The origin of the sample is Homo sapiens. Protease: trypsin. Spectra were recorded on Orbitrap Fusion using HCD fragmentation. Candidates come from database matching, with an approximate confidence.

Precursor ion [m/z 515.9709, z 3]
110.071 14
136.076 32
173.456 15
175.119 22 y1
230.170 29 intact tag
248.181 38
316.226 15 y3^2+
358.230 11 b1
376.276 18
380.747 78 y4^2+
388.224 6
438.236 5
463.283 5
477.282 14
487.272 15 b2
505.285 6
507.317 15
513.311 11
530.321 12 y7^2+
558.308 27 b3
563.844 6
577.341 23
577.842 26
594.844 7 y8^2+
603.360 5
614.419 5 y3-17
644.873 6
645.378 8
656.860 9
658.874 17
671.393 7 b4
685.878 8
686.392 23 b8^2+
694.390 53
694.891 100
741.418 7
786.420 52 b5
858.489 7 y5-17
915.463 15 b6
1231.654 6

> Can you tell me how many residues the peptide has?
It has 9 residues.

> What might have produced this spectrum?
  [+229.1629]-QEAIDEVK[+229.1629]R [99%]

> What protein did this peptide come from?
Rab GTPase-binding effector protein 1 (RABEP1, Q15276), residues 100 to 108.

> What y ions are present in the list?
y1, y3, y4, y7 and y8.